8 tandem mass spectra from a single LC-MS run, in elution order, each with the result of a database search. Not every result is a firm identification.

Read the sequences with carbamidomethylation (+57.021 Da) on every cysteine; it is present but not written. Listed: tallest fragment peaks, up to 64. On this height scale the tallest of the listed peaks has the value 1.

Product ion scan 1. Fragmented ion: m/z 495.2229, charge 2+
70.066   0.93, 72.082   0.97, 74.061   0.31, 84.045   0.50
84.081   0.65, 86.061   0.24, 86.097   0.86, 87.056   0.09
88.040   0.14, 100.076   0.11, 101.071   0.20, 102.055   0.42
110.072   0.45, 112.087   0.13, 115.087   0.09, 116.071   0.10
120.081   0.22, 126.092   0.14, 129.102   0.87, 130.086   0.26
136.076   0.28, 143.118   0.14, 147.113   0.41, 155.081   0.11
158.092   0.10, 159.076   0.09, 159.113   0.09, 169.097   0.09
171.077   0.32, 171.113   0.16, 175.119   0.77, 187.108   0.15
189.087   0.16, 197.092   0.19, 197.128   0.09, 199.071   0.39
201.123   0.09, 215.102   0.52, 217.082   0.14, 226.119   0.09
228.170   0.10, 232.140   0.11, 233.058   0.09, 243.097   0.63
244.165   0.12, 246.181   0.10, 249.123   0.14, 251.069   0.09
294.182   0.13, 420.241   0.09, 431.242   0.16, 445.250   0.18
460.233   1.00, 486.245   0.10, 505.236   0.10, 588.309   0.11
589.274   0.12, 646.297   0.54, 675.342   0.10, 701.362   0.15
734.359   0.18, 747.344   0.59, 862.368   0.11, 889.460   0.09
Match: [Delta:H(2)C(2)]-TDTGEPMGR (probable, 85%)
Modified residues: an acetaldehyde adduct on the N-terminus
Matched intensity: 41%
Assigned peaks: 175.119 (y1); 232.140 (y2); 460.233 (y4); 589.274 (y5); 646.297 (y6); 747.344 (y7); 862.368 (y8); 243.097 (b2); 158.092 (y1-NH3); 100.076 (a1); 215.102 (a2); 70.066 (imm. P); 74.061 (imm. T); 84.045 (imm. E-H2O); 88.040 (imm. D); 102.055 (imm. E); 112.087 (imm. R-NH3)

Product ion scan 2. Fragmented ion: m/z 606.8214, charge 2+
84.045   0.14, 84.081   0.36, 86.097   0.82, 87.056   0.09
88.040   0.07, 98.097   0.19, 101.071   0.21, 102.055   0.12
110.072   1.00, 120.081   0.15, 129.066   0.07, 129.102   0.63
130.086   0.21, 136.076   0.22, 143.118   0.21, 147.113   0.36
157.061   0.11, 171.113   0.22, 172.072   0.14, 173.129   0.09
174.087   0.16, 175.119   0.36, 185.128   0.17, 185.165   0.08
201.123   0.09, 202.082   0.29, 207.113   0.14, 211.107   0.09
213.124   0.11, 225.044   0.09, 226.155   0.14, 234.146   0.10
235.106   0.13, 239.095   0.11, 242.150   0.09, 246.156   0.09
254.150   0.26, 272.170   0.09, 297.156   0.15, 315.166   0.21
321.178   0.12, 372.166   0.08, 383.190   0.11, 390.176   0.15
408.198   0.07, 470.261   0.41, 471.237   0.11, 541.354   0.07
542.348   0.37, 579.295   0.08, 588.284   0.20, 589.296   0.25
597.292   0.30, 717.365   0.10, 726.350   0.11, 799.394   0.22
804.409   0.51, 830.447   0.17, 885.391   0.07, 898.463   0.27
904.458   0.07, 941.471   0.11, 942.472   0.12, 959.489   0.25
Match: [Delta:H(2)C(2)]-VQELQQQSAR (probable, 85%)
Modified residues: an acetaldehyde adduct on the N-terminus
Matched intensity: 26%
Assigned peaks: 175.119 (y1); 246.156 (y2); 717.365 (y6); 830.447 (y7); 959.489 (y8); 254.150 (b2); 383.190 (b3); 941.471 (y8-H2O); 942.472 (y8-NH3); 471.237 (y8-H2O 2+); 98.097 (a1); 226.155 (a2); 84.045 (imm. E-H2O); 86.097 (imm. L/I); 101.071 (imm. Q); 102.055 (imm. E)

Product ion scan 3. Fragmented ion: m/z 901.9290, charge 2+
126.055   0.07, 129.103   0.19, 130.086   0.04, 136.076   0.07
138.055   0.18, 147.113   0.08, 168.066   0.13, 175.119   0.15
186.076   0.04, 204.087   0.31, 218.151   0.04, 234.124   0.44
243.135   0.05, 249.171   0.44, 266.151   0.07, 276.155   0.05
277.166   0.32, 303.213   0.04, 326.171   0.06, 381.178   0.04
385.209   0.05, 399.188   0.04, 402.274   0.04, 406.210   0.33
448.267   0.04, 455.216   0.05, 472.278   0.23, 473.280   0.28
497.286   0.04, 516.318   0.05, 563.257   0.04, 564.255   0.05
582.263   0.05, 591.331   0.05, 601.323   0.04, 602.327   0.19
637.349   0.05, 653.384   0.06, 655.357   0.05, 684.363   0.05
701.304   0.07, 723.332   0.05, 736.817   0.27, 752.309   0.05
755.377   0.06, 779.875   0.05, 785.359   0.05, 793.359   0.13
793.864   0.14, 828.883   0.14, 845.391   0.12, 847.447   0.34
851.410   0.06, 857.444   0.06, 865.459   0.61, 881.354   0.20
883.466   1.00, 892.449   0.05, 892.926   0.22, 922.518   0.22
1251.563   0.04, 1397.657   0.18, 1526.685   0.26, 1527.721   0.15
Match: [Delta:H(2)C(2)]-IHEGCEEPATHNALAK (favoured, 65%)
Assigned peaks: 147.113 (y1); 218.151 (y2); 402.274 (y4); 516.318 (y5); 653.384 (y6); 922.518 (y9); 1397.657 (y13); 1526.685 (y14); 277.166 (b2); 406.210 (b3); 752.309 (b6); 881.354 (b7); 701.304 (b12 2+); 736.817 (b13 2+); 793.359 (b14 2+); 828.883 (b15 2+); 129.103 (y1-H2O); 130.086 (y1-NH3); 249.171 (a2); 892.926 (p-H2O 2+); 399.188 (int. EPAT); 793.864 (b14 2+ iso1)

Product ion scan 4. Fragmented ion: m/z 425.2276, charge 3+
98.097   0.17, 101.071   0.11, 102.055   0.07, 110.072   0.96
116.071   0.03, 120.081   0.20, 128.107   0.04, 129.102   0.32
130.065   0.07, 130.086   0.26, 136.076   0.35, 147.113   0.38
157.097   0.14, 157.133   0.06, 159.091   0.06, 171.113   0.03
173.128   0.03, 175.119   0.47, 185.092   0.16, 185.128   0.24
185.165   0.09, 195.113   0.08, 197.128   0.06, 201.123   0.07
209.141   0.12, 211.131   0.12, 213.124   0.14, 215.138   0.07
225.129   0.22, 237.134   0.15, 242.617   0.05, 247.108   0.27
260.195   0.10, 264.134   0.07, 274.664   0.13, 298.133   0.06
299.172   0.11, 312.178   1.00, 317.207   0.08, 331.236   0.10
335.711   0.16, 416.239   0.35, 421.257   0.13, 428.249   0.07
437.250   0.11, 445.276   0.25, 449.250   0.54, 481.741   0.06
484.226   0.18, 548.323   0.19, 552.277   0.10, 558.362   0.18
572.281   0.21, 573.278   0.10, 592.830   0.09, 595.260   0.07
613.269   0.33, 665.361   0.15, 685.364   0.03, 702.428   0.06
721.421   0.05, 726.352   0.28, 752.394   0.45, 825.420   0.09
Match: [Delta:H(2)C(2)]-VSVHVIEGDHR (probable, 90%)
Modified residues: an acetaldehyde adduct on the N-terminus
Matched intensity: 50%
Assigned peaks: 175.119 (y1); 312.178 (y2); 484.226 (y4); 242.617 (y4 2+); 613.269 (y5); 726.352 (y6); 825.420 (y7); 213.124 (b2); 449.250 (b4); 225.129 (b4 2+); 548.323 (b5); 274.664 (b5 2+); 595.260 (y5-H2O); 298.133 (y5-H2O 2+); 195.113 (b2-H2O); 98.097 (a1); 185.128 (a2); 421.257 (a4); 209.141 (int. VH-CO); 237.134 (int. VH); 102.055 (imm. E); 110.072 (imm. H)

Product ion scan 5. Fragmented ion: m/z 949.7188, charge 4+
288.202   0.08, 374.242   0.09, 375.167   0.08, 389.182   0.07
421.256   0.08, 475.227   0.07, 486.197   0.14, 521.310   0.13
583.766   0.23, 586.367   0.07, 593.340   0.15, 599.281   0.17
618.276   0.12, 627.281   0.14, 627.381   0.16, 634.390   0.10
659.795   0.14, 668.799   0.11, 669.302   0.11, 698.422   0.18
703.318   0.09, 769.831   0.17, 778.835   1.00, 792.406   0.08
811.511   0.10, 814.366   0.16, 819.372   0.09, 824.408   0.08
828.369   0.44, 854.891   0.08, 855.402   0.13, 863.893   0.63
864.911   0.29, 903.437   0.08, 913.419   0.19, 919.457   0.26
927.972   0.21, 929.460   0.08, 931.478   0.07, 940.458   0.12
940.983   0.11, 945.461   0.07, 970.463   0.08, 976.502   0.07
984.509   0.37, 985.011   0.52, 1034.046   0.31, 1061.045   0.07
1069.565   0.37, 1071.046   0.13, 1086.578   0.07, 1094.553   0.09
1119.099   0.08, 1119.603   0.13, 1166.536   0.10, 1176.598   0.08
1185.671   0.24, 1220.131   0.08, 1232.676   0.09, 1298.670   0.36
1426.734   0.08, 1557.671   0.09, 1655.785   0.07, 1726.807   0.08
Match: GLLHYAHDGSDSTSDVAVLQANDGHSFHNILFQVK at M+3 (probable, 90%)
Modified residues: none
Matched intensity: 62%
Assigned peaks: 374.242 (y3); 521.310 (y4); 634.390 (y5); 1232.676 (y10); 1426.734 (y12); 927.972 (y16 2+); 984.509 (y17 2+); 1034.046 (y18 2+); 1069.565 (y19 2+); 1119.099 (y20 2+); 1176.598 (y21 2+); 1220.131 (y22 2+); 421.256 (b4); 792.406 (b7); 1166.536 (b11); 583.766 (b11 2+); 627.281 (b12 2+); 778.835 (b15 2+); 828.369 (b16 2+); 863.893 (b17 2+); 913.419 (b18 2+); 919.457 (y16-NH3 2+); 1061.045 (y19-NH3 2+); 618.276 (b12-H2O 2+); 668.799 (b13-H2O 2+); 769.831 (b15-H2O 2+); 819.372 (b16-H2O 2+); 854.891 (b17-H2O 2+); 669.302 (b13-H2O 2+ iso1); 985.011 (y17 2+ iso1); 1119.603 (y20 2+ iso1)

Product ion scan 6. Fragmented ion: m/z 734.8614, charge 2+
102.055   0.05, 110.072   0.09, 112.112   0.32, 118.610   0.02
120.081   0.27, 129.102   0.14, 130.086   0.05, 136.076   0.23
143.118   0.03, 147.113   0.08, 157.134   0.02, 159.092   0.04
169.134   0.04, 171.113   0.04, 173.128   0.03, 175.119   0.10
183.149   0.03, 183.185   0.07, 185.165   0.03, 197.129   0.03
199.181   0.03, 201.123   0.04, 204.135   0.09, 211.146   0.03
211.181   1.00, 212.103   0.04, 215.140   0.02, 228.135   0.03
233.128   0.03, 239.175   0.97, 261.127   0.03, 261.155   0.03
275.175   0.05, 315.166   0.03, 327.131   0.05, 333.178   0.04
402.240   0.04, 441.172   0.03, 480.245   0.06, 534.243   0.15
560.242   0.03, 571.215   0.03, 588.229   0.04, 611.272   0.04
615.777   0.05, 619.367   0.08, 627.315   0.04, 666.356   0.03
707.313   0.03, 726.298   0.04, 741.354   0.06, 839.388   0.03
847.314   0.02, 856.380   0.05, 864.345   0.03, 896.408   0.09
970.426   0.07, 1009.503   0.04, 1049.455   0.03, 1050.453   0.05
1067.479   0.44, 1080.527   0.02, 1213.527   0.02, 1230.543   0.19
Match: [Delta:H(2)C(2)]-VLYPNDNFFEGK (favoured, 80%)
Assigned peaks: 147.113 (y1); 204.135 (y2); 333.178 (y3); 480.245 (y4); 627.315 (y5); 741.354 (y6); 856.380 (y7); 970.426 (y8); 1067.479 (y9); 534.243 (y9 2+); 1230.543 (y10); 615.777 (y10 2+); 239.175 (b2); 402.240 (b3); 129.102 (y1-H2O); 130.086 (y1-NH3); 315.166 (y3-H2O); 1050.453 (y9-NH3); 1213.527 (y10-NH3); 211.181 (a2); 212.103 (int. PN); 327.131 (int. PND); 441.172 (int. PNDN); 102.055 (imm. E); 120.081 (imm. F); 136.076 (imm. Y)

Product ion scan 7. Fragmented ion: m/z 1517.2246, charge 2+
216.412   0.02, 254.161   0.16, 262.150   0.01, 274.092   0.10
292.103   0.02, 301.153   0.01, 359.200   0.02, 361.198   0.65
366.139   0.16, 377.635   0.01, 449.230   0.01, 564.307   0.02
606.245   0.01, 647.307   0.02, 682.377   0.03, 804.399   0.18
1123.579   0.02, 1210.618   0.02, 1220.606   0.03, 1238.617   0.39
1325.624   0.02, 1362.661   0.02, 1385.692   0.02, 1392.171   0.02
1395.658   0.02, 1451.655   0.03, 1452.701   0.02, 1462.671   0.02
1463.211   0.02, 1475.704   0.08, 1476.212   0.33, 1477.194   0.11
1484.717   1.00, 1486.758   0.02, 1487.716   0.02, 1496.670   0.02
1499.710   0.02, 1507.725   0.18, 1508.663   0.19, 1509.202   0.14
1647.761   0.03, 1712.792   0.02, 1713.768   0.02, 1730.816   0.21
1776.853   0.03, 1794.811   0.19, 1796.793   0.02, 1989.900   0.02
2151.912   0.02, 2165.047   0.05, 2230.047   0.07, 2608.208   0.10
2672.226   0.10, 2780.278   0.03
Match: RPLWESGPTVDM[Oxidation]PVPSSFNDISQDWR at M+1 (probable, 90%)
Modified residues: oxidation on M12
Matched intensity: 58%
Assigned peaks: 361.198 (y2); 804.399 (y6); 1451.655 (y12); 1794.811 (y15); 254.161 (b2); 1238.617 (b11); 2672.226 (b24); 1730.816 (y15-CH4SO); 1220.606 (b11-H2O); 1210.618 (a11); 1484.717 (p-CH4SO 2+)

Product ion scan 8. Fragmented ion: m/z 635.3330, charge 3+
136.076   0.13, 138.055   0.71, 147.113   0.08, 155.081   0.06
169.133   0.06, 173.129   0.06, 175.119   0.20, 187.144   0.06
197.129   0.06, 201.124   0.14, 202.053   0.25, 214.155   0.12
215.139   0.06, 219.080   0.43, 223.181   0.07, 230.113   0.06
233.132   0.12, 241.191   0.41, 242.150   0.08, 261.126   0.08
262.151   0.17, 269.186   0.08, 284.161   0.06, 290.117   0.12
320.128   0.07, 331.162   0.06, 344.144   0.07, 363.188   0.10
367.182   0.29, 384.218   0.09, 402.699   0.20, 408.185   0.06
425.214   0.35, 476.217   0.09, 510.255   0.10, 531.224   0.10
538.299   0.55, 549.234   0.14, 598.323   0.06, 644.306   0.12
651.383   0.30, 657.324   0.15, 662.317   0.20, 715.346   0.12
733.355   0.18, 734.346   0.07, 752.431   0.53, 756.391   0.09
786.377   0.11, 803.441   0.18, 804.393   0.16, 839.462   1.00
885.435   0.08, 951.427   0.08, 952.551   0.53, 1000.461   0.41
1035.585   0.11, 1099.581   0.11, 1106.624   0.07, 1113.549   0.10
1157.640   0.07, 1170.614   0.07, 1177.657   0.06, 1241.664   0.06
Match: unassigned

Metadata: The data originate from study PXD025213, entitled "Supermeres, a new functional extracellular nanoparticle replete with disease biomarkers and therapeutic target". This sample is of Homo sapiens origin. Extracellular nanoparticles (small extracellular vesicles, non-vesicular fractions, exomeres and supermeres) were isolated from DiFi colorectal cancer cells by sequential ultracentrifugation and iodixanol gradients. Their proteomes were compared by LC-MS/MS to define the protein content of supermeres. Proteolytic enzyme: trypsin. Recorded with HCD fragmentation (instrument: Q Exactive Plus).